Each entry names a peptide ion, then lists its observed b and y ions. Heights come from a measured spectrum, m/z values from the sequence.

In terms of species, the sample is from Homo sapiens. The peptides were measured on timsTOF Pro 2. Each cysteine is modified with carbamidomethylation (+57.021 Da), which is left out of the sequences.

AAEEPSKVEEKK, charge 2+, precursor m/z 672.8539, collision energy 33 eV
275.208 65 y2
401.167 53 b4
404.250 52 y3
533.293 74 y4
632.361 72 y5
713.346 83 b7
760.456 54 y6
812.415 60 b8
847.488 48 y7
941.457 44 b9
944.541 100 y8
1070.500 43 b10
1073.584 54 y9
1198.595 12 b11
1202.626 38 y10

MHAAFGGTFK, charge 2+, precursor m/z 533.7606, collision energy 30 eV
269.107 63 b2
294.181 45 y2
340.144 38 b3
452.250 43 y4
509.272 62 y5
558.249 40 b5
615.271 46 b6
656.340 36 y6
672.292 40 b7
727.377 100 y7
773.340 31 b8
798.414 84 y8
935.473 43 y9

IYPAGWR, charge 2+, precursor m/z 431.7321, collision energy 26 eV
277.155 10 b2
374.207 7 b3
418.220 22 y3
489.257 27 y4
586.310 100 y5
688.345 17 b6
749.373 4 y6

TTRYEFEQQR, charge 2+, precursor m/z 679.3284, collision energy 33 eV
359.204 33 b3
431.236 14 y3
522.267 33 b4
651.310 100 b5
707.347 53 y5
798.378 37 b6
836.390 59 y6
927.421 87 b7
999.453 66 y7
1055.479 59 b8
1183.538 29 b9

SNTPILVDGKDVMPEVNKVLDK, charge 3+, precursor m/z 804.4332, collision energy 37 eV
202.082 22 b2
303.130 30 b3
375.224 22 y3
400.183 50 b4
474.292 27 y4
513.267 33 b5
521.301 62 y9++
570.798 43 b11++
620.333 27 b12++
626.351 25 b6
685.853 34 b13++
693.869 27 y12++
716.430 21 y6
725.419 18 b7
786.427 32 y14++
815.499 12 y7
843.940 15 y15++
893.474 12 y16++
944.541 41 y8
950.016 82 y17++
1006.558 25 y18++
1025.563 21 b10
1041.594 64 y9
1055.085 100 y19++
1105.609 15 y20++
1140.589 36 b11
1172.634 23 y10
1370.698 18 b13

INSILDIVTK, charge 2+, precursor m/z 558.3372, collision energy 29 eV
228.134 23 b2
315.166 24 b3
428.250 13 b4
460.313 22 y4
575.340 22 y5
656.361 13 b6
688.424 37 y6
801.508 43 y7
888.540 100 y8
1002.583 31 y9

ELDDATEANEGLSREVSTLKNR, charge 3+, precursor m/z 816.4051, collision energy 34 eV
473.188 83 b4
645.273 56 b6
744.910 48 y13++
801.932 41 y14++
837.450 43 y15++
845.352 46 b8
901.971 65 y16++
952.495 30 y17++
988.014 74 y18++
1045.527 36 y19++
1103.041 100 y20++

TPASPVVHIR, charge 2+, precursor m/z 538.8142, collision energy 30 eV
199.108 4 b2
270.145 18 b3
288.203 5 y2
357.177 19 b4
425.262 19 y3
454.230 3 b5
524.330 16 y4
553.298 5 b6
623.399 11 y5
652.366 3 b7
720.452 100 y6
789.425 3 b8
807.484 50 y7
878.521 50 y8
902.509 4 b9
975.573 5 y9

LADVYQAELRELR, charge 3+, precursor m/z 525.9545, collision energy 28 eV
288.203 25 y2
300.155 11 b3
443.759 18 y7++
507.788 7 y8++
580.309 9 b10++
589.320 39 y9++
638.854 43 y10++
686.431 6 y5
696.367 100 y11++
701.372 12 b12++
731.886 68 y12++
886.510 10 y7
890.425 15 b8
1003.509 16 b9

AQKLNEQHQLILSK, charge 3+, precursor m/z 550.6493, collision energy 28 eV
328.198 21 b3
347.229 55 y3
419.761 62 y7++
441.282 29 b4
460.313 27 y4
475.246 61 b8++
483.790 48 y8++
539.275 55 b9++
548.311 33 y9++
555.325 25 b5
573.397 32 y5
595.817 51 b10++
605.333 63 y10++
652.359 69 b11++
661.875 37 y11++
684.367 33 b6
701.456 44 y6
708.902 14 b12++
725.922 100 y12++
752.418 45 b13++
812.426 14 b7
838.515 25 y7
949.485 22 b8
966.573 26 y8

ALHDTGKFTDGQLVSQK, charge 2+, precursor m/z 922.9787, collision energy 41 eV
362.203 66 y3
437.214 100 b4
759.436 66 y7
975.511 16 y9
1122.579 16 y10
1250.674 49 y11